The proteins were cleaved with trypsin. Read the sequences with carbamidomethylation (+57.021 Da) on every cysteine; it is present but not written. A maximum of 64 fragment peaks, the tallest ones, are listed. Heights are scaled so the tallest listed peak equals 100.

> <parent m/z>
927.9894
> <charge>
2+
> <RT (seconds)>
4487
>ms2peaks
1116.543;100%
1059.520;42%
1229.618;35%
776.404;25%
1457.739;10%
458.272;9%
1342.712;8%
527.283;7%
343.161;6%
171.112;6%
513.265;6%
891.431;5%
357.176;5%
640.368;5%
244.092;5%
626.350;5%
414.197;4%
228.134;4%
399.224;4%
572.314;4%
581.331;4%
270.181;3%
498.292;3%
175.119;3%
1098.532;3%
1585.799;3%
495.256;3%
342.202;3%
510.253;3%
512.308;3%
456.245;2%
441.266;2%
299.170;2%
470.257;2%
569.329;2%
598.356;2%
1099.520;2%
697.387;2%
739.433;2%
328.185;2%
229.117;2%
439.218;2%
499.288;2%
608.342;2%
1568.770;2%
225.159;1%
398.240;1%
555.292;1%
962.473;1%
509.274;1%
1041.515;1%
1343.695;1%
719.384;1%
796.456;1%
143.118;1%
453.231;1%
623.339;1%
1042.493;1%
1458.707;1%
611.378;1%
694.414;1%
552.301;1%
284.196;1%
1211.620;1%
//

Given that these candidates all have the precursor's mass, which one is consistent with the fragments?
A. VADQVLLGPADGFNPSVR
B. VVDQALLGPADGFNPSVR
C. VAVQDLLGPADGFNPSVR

C: VAVQDLLGPADGFNPSVR. b and y ions that find a matching peak: 17 for A, 15 for B and 20 for C.

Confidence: confident
Fragment ions:
143.118  a2
171.112  b2
175.119  y1
228.134  VQ internal
229.117  DL internal
244.092  QD internal
270.181  b3
284.196  LLG internal
299.170  AVQ internal
342.202  DLL internal
343.161  VQD internal
357.176  QDL internal
398.240  b4
399.224  DLLG internal
414.197  AVQD internal
456.245  VQDL internal
458.272  y4
470.257  QDLL internal
495.256  b5-H2O
513.265  b5
555.292  y5-NH3
572.314  y5
598.356  a6
608.342  b6-H2O
626.350  b6
719.384  y6
739.433  b7
776.404  y7
796.456  b8
891.431  y8
962.473  y9
1041.515  y10-H2O
1042.493  y10-NH3
1059.520  y10
1098.532  y11-H2O
1099.520  y11-NH3
1116.543  y11
1211.620  y12-H2O
1229.618  y12
1342.712  y13
1457.739  y14
1568.770  y15-NH3
1585.799  y15